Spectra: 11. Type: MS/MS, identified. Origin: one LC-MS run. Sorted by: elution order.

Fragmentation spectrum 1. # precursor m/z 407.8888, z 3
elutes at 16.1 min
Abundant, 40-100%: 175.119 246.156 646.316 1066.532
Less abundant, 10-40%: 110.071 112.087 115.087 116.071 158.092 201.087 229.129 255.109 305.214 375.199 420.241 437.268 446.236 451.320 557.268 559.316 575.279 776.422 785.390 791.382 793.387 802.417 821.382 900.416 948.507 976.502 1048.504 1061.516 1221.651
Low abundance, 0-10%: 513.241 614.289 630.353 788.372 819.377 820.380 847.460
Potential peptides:
1. (tmtpro)-DRAEAEAR, 99%
Formula: C43[13C]7H85N15[15N]2O18 | Bonds covered: 7 of 7 | Order not fixed by the main ion series: none
Fragment ions:
  112.087 imm(R-NH3)
  158.092 y(1)-NH3
  175.119 y(1)
  201.087 internal AE
  229.129 y(2)-NH3
  246.156 y(2)
  305.214 cleaved tag
  375.199 y(3)
  420.241 b(1)
  446.236 y(4)
  557.268 y(5)-H2O
  559.316 b(2)-NH3
  575.279 y(5)
  630.353 b(3)-NH3
  646.316 y(6)
  776.422 b(4)
  785.390 y(7)-NH3
  802.417 y(7)
  847.460 b(5)
  948.507 a(6)
  976.502 b(6)
  1221.651 prec

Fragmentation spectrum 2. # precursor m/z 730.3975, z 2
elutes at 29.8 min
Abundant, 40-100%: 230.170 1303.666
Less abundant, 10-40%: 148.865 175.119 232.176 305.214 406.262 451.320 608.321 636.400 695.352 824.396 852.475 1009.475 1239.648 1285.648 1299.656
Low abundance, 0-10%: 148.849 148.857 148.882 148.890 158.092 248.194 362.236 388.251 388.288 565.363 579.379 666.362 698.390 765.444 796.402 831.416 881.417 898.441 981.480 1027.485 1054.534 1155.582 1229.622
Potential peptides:
1. (tmtpro)-TSDSEGQK(tmtpro), 99%
Formula: C48[13C]14H104N12[15N]4O23 | Bonds covered: 6 of 7 | Order not fixed by the main ion series: S2-D3
Fragment ions:
  305.214 cleaved tag
  406.262 b(1)
  451.320 y(1)
  579.379 y(2)
  608.321 b(3)
  636.400 y(3)
  695.352 b(4)
  765.444 y(4)
  796.402 a(5)
  824.396 b(5)
  852.475 y(5)
  881.417 b(6)
  981.480 a(7)
  1009.475 b(7)
  1054.534 y(7)

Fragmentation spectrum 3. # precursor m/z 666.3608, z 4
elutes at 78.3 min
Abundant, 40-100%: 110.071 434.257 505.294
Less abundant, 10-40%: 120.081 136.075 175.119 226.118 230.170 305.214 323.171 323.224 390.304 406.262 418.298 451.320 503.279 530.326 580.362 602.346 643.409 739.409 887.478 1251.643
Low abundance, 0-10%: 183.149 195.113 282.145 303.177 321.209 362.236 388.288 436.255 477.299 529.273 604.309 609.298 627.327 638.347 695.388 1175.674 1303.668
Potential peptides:
1. (tmtpro)-EAPPPLQPPQPPSPTEDEK(tmtpro), 90%
Formula: C107[13C]14H190N24[15N]4O38 | Bonds covered: 7 of 18 | Order not fixed by the main ion series: P4-Q10, P11-E16
Fragment ions:
  282.145 internal PPS
  305.214 cleaved tag
  323.171 internal QPP
  406.262 a(1)
  434.257 b(1)
  436.255 internal PPLQ
  451.320 y(1)
  477.299 a(2)
  505.294 b(2)
  580.362 y(2)
  602.346 b(3)
  604.309 internal PPQPPS
  695.388 y(3)
  1303.668 y(9)

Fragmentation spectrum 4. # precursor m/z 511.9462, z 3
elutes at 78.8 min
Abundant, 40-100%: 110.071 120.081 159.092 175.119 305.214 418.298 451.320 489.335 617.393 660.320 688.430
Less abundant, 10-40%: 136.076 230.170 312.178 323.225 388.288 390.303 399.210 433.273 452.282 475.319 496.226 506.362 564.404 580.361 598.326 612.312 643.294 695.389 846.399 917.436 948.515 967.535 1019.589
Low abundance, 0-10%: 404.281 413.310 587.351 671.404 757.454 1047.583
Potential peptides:
1. (tmtpro)-LAQAWFNSHR, 99%
Formula: C64[13C]7H105N19[15N]2O17 | Bonds covered: 8 of 9 | Order not fixed by the main ion series: F6-N7
Fragment ions:
  110.071 imm(H)
  120.081 imm(F)
  159.092 imm(W)
  175.119 y(1)
  305.214 cleaved tag
  312.178 y(2)
  390.303 a(1)
  399.210 y(3)
  418.298 b(1)
  489.335 b(2)
  496.226 y(4)-NH3
  617.393 b(3)
  643.294 y(5)-NH3
  660.320 y(5)
  671.404 b(4)-NH3
  688.430 b(4)
  846.399 y(6)
  917.436 y(7)

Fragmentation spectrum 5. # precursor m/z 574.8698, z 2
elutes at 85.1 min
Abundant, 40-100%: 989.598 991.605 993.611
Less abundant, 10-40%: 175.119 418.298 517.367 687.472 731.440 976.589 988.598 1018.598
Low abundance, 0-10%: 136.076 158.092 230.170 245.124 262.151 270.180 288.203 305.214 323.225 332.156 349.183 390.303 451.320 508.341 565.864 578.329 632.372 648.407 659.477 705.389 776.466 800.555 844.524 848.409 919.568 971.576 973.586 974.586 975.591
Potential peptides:
1. (tmtpro)-LVGIISSR, 99%
Formula: C45[13C]7H94N12[15N]2O14 | Bonds covered: 6 of 7 | Order not fixed by the main ion series: G3-I4
Fragment ions:
  158.092 y(1)-NH3
  175.119 y(1)
  245.124 y(2)-NH3
  262.151 y(2)
  270.180 internal VGI
  305.214 cleaved tag
  332.156 y(3)-NH3
  349.183 y(3)
  390.303 a(1)
  418.298 b(1)
  517.367 b(2)
  565.864 prec-H2O++
  632.372 y(6)
  659.477 a(4)
  687.472 b(4)
  731.440 y(7)
  800.555 b(5)

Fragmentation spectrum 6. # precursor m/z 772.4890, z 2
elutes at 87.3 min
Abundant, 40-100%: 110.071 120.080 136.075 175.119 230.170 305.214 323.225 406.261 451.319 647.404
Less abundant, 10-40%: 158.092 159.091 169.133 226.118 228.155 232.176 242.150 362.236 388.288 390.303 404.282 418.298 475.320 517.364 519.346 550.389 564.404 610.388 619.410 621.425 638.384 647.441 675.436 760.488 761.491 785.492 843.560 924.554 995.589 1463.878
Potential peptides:
1. (tmtpro)-TIQLYAVK(tmtpro), 99%
Formula: C60[13C]14H124N12[15N]4O18 | Bonds covered: 7 of 7 | Order not fixed by the main ion series: none
Fragment ions:
  136.075 imm(Y)
  305.214 cleaved tag
  406.261 b(1)
  451.319 y(1)
  519.346 b(2)
  550.389 y(2)
  619.410 a(3)
  621.425 y(3)
  647.404 b(3)
  760.488 b(4)

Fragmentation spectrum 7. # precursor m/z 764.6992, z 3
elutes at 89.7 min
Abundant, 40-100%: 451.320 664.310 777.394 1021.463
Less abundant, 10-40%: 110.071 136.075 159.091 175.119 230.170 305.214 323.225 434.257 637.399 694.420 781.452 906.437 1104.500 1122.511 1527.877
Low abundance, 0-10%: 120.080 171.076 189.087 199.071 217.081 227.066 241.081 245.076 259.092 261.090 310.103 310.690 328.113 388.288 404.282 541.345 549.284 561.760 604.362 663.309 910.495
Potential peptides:
1. (tmtpro)-EDDIEDTMEESGWK(tmtpro), 99%
Formula: C85[13C]14H152N18[15N]4O37S | Bonds covered: 12 of 13 | Order not fixed by the main ion series: M8-E9
Fragment ions:
  159.091 imm(W)
  189.087 internal DT-CO
  199.071 internal DT-H2O
  217.081 internal DT
  227.066 internal ED-H2O
  241.081 internal EE-H2O
  245.076 internal ED
  259.092 internal EE
  261.090 internal ME
  305.214 cleaved tag
  310.690 y(2)-NH3++
  434.257 b(1)
  451.320 y(1)
  549.284 b(2)
  637.399 y(2)
  664.310 b(3)
  694.420 y(3)
  777.394 b(4)
  781.452 y(4)
  906.437 b(5)
  910.495 y(5)
  1021.463 b(6)
  1104.500 b(7)-H2O
  1122.511 b(7)

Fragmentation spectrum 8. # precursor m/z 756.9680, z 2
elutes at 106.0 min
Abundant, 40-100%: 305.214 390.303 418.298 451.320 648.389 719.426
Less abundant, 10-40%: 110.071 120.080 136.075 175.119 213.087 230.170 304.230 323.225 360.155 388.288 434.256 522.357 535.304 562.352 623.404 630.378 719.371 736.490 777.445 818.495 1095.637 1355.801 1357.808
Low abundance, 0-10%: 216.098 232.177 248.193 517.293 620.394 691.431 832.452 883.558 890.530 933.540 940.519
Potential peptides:
1. (tmtpro)-LPDFLTAK(tmtpro), 99%
Formula: C59[13C]14H119N11[15N]4O18 | Bonds covered: 6 of 7 | Order not fixed by the main ion series: P2-D3
Fragment ions:
  120.080 imm(F)
  213.087 internal PD
  305.214 cleaved tag
  360.155 internal PDF
  390.303 a(1)
  418.298 b(1)
  451.320 y(1)
  522.357 y(2)
  623.404 y(3)
  630.378 b(3)
  736.490 y(4)
  777.445 b(4)
  883.558 y(5)
  890.530 b(5)
  1095.637 y(7)

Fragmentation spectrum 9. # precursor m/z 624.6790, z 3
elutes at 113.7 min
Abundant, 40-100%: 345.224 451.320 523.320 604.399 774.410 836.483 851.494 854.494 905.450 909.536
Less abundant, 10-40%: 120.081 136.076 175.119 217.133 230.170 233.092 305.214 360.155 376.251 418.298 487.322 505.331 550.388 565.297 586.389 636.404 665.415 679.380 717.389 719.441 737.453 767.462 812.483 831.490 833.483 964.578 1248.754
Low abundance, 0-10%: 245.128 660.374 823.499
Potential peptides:
1. (tmtpro)-ISVYSIMGGSIDGLR, 99%
Formula: C76[13C]7H139N19[15N]2O25S | Bonds covered: 11 of 14 | Order not fixed by the main ion series: S10-D12, G13-L14
Fragment ions:
  136.076 imm(Y)
  175.119 y(1)
  305.214 cleaved tag
  345.224 y(3)
  418.298 b(1)
  487.322 b(2)-H2O
  505.331 b(2)
  586.389 b(3)-H2O
  604.399 b(3)
  660.374 y(6)
  717.389 y(7)
  767.462 b(4)
  774.410 y(8)
  836.483 b(5)-H2O
  854.494 b(5)
  905.450 y(9)

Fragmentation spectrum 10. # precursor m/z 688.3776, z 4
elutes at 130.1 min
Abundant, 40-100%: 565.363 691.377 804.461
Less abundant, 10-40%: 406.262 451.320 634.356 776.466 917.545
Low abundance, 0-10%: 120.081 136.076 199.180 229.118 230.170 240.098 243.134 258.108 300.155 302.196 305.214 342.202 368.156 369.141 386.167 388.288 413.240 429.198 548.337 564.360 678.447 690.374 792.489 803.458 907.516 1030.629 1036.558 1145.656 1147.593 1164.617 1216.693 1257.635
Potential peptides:
1. (tmtpro)-TPMGIILDALEQQEDNINK(tmtpro), 99%
Formula: C107[13C]14H202N26[15N]4O39S | Bonds covered: 15 of 18 | Order not fixed by the main ion series: P2-M3, L10-Q12
Fragment ions:
  229.118 internal LD
  240.098 internal EQ-H2O
  243.134 internal LE
  258.108 internal EQ
  300.155 internal LDA
  305.214 cleaved tag
  342.202 internal ILD
  368.156 internal EQQ-H2O
  386.167 internal EQQ
  406.262 b(1)
  413.240 internal ILDA
  429.198 internal DALE
  451.320 y(1)
  548.337 y(2)-NH3
  565.363 y(2)
  634.356 b(3)
  678.447 y(3)
  691.377 b(4)
  776.466 a(5)
  792.489 y(4)
  804.461 b(5)
  907.516 y(5)
  917.545 b(6)
  1030.629 b(7)
  1036.558 y(6)
  1145.656 b(8)
  1147.593 y(7)-NH3
  1164.617 y(7)
  1216.693 b(9)

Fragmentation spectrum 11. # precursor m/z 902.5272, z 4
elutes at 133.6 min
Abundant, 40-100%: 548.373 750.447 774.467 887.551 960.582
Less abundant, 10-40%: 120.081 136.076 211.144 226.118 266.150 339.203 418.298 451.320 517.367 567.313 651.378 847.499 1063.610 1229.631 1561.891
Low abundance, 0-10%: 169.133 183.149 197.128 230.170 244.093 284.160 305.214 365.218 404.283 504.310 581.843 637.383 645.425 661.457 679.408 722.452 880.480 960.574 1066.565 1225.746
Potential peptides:
1. (tmtpro)-IVQEIPQLLDAAASPLIAEQEVLEALPK(tmtpro), 90%
Formula: C152[13C]14H278N34[15N]4O49 | Bonds covered: 9 of 27 | Order not fixed by the main ion series: P6-L8, L9-A25
Fragment ions:
  305.214 cleaved tag
  339.203 internal IPQ
  418.298 b(1)
  451.320 y(1)
  517.367 b(2)
  548.373 y(2)
  567.313 internal PQLLD
  645.425 b(3)
  661.457 y(3)
  774.467 b(4)
  887.551 b(5)
  1225.746 b(8)

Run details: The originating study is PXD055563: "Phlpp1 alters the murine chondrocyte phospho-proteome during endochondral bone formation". Sample origin: Mus musculus. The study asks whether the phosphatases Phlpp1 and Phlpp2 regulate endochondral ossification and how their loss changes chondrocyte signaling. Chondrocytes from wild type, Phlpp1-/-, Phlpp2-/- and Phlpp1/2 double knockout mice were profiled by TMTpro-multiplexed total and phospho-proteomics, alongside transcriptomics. Conditions of this sample: material: chondrocytes; extract: total protein (unenriched); fraction: 07. Proteolytic enzyme: trypsin. For these measurements the instrument was Orbitrap Fusion Lumos.